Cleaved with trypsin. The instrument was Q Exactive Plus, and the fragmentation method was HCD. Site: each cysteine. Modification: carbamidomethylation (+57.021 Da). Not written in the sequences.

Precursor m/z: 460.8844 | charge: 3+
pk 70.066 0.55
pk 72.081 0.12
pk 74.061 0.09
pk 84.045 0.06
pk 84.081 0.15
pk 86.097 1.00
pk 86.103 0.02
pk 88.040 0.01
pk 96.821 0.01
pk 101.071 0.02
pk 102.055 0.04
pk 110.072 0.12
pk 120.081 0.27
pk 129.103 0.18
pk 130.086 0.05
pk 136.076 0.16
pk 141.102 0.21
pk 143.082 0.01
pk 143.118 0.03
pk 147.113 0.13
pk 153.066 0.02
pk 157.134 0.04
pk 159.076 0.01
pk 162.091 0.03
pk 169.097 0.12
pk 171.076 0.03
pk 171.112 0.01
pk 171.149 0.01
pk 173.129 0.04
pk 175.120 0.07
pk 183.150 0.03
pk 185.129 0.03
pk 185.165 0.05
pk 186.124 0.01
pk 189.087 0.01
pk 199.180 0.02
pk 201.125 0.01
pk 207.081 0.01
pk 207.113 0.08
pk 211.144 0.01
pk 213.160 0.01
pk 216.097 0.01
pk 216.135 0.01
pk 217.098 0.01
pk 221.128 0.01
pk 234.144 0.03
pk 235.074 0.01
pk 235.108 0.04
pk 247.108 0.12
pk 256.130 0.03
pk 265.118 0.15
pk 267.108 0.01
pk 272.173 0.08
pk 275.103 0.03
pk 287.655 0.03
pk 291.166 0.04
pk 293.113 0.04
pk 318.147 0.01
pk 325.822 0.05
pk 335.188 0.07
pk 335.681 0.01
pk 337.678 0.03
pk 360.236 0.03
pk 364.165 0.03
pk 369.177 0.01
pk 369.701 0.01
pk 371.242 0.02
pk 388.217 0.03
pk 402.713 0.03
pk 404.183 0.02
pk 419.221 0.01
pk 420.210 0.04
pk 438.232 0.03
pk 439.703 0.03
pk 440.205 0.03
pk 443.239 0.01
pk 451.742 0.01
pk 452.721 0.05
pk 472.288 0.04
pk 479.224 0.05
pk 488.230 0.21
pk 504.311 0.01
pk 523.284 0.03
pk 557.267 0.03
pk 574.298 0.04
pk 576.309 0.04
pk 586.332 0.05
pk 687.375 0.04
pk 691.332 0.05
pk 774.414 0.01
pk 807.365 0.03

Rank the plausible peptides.
EYLPASYHEGSK
P(correct): 99%

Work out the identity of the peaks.
imm. P at 70.066; y1++ at 74.061; imm. E-H2O at 84.045; imm. K-NH3 at 84.081; imm. L/I at 86.097; a1+ at 102.055; imm. H at 110.072; y1-H2O+ at 129.103; y1-NH3+ at 130.086; imm. Y at 136.076; internal-PA-CO at 141.102; y1+ at 147.113; internal-AS at 159.076; internal-PA at 169.097; internal-LP-CO at 183.150; internal-LP at 211.144; y2-H2O+ at 216.135; y2+ at 234.144; internal-PAS at 256.130; a2+ at 265.118; internal-HE at 267.108; b2-H2O+ at 275.103; y3+ at 291.166; b2+ at 293.113; y9+++ at 325.822; y7++ at 404.183; y4+ at 420.210; y8++ at 439.703; y8++ M+1 at 440.205; y9-H2O++ at 479.224; y9++ at 488.230; y5+ at 557.267; y7+ at 807.365
Likely co-fragmented peptide: FSTNTVPR (2+, m/z 461.24): y1+ at 175.120; b2+ at 235.108; y2+ at 272.173; y3+ at 371.242; y4+ at 472.288; y5+ at 586.332; y6+ at 687.375; y7+ at 774.414